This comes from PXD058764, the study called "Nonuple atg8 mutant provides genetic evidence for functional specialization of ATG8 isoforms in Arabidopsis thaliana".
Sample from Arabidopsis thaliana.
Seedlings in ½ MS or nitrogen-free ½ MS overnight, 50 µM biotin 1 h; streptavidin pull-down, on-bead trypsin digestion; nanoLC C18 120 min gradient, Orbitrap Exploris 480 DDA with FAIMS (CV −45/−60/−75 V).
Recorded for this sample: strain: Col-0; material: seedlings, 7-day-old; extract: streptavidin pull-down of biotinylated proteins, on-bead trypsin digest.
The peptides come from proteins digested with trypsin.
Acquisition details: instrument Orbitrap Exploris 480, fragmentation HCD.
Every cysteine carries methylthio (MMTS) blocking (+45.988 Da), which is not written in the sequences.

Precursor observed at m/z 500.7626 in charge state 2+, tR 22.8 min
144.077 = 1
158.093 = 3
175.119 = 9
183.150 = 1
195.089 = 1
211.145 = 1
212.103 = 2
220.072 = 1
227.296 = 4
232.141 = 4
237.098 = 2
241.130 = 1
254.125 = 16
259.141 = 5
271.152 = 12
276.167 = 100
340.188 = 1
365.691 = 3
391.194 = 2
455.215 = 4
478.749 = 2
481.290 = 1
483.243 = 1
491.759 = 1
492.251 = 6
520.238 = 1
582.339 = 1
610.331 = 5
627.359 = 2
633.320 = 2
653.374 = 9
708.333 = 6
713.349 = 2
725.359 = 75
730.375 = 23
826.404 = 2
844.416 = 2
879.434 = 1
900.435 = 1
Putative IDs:
1. NRPLEDTR - secure, 99%
PTMs: none
Chemical formula: C40H69N15O15
Calculated monoisotopic mass: 999.5098 Da
Explained intensity: 90%
Backbone bonds with an ion: 6 of 7
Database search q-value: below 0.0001
Neutral mass: 999.511 Da
Peak identities: [(158.093, "y1-NH3"), (175.119, "y1"), (183.150, "int(PL-CO)"), (211.145, "int(PL)"), (232.141, "b4-H2O 2+"), (254.125, "b2-NH3"), (259.141, "y2-NH3"), (271.152, "b2"), (276.167, "y2"), (340.188, "int(PLE)"), (365.691, "y6 2+"), (391.194, "y3"), (455.215, "int(PLED)"), (481.290, "b4"), (491.759, "p-H2O 2+"), (492.251, "p-NH3 2+"), (520.238, "y4"), (582.339, "a5"), (610.331, "b5"), (633.320, "y5"), (708.333, "b6-NH3"), (713.349, "y6-NH3"), (725.359, "b6"), (730.375, "y6"), (826.404, "b7")]